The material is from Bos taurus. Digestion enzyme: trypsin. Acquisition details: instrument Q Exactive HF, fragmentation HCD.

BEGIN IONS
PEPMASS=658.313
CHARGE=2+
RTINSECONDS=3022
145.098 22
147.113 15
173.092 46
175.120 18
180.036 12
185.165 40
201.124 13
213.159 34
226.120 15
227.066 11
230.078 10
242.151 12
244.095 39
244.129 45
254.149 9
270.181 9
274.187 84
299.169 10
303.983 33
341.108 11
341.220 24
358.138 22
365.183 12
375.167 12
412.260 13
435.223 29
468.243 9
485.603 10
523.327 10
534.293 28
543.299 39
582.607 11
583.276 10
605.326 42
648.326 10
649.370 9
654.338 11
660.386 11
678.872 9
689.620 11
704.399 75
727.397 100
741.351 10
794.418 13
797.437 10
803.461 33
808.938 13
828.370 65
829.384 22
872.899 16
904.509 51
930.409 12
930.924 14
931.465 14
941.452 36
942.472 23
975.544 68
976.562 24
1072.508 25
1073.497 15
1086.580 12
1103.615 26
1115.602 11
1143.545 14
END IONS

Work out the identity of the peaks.
147.113 y_1
468.243 y_4
583.276 y_5
741.351 y_7
828.370 y_8
941.452 y_9
1072.508 y_10
1143.545 y_11
173.092 b_2
244.129 b_3
375.167 b_4
226.120 b_3-H2O
145.098 a_2

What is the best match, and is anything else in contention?
TAAMLSSADSFSK
Confidence: very high, 99%
Probably co-isolated: VLQATVVAVGSGSK [z=2] - b_2 213.159, b_3 341.220, y_5 435.223, y_7 605.326, y_9 803.461, y_10 904.509, y_11 975.544